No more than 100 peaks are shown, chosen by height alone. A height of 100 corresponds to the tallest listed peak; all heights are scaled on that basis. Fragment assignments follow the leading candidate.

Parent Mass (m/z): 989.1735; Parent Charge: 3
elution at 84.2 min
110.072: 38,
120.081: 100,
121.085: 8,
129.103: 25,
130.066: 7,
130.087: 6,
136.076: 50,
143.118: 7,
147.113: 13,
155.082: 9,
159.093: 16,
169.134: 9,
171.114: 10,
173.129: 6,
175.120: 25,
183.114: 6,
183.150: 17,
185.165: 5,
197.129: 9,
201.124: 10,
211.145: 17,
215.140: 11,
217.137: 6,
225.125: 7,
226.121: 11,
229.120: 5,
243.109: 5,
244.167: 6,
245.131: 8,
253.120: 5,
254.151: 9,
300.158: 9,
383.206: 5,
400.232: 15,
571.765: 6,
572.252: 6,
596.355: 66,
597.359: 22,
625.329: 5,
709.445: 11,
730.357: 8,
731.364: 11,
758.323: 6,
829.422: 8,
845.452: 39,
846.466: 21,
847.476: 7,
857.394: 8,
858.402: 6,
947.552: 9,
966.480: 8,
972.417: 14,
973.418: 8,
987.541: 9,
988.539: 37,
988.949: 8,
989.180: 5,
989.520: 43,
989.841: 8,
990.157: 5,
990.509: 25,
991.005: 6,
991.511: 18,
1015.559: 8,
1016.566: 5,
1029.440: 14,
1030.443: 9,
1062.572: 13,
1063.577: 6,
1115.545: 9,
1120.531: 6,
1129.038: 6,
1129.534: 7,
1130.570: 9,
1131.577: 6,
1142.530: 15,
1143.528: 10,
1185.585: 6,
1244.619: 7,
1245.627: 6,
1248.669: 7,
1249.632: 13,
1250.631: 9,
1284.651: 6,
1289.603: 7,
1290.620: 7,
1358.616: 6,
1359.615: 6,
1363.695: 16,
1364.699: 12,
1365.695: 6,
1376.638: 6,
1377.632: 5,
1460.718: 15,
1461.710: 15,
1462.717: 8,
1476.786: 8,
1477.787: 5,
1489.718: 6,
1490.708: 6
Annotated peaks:
imm. H 110.072
imm. F 120.081
imm. F M+1 121.085
int GI-CO 143.118
imm. W 159.093
int PV-CO 169.134
int GI 171.114
int SL-CO 173.129
y1 175.120
int SL-H2O 183.114
int IP-CO 183.150
int PV 197.129
int SL 201.124
int IP 211.145
int PQ 226.121
int ID 229.120
y3-NH3 383.206
y3 400.232
b10++ 571.765
b5 572.252
y5 596.355
y5 M+1 597.359
y6 709.445
b6 758.323
b7 857.394
b7 M+1 858.402
y8 947.552
b8 972.417
b8 M+1 973.418
b9 1029.440
b9 M+1 1030.443
y9 1062.572
y9 M+1 1063.577
b20-NH3++ 1120.531
b20++ 1129.038
b20++ M+1 1129.534
b10 1142.530
b10 M+1 1143.528
b21++ 1185.585
y11 1248.669
b11 1289.603
b12-H2O 1358.616
b12-H2O M+1 1359.615
y12 1363.695
y12 M+1 1364.699
y12 M+2 1365.695
b12 1376.638
b12 M+1 1377.632
a13 1461.710
a13 M+1 1462.717
y13 1476.786
y13 M+1 1477.787
b13 1489.718
Proposed sequence: RGDNEWVDGIFSLIDSVDTHIPVPQR
Est. probability: 0.90
PTMs: none
Precursor error: +8.7 ppm
Matched intensity: 55%
Backbone bonds with an ion: 17 of 25
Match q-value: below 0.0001
Precursor neutral mass: 2964.499 Da
Order not fixed by the main ion series: R1-E5, S16-V17, T19-H20, P22-V23, P24-Q25

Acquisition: The digestion used trypsin. Fragmentation type: HCD.